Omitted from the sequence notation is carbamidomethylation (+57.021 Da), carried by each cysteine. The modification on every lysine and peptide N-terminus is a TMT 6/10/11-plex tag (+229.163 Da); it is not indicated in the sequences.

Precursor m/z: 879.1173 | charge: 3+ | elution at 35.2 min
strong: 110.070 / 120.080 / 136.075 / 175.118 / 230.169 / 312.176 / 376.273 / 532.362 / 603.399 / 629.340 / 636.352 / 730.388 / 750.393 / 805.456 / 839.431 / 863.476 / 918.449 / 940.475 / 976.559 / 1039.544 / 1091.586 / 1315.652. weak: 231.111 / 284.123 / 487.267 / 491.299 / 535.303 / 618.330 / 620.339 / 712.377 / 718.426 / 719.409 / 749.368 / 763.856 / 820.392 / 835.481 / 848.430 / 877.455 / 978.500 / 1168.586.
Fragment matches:
175.12: y1 +R
312.18: y2 +H
839.43: y7
940.48: y8 +T
1039.54: y9 +V
1168.59: y10 +E
1315.65: y11 +F
535.30: b3 +ASF
636.35: b4 +T
750.39: b5 +N
863.48: b6 +I
976.56: b7 +I
1091.59: b8 +D
835.48: a6
110.07: immonium H
120.08: immonium F
230.17: whole tag
Candidate sequences:
* ASFTNIIDTQFEVTGLLEDHR	low, 50%
* ASFTNIIDTQFEVTGLIEDHR	low, 50%

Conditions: The protease used was trypsin. Fragmentation technique: HCD.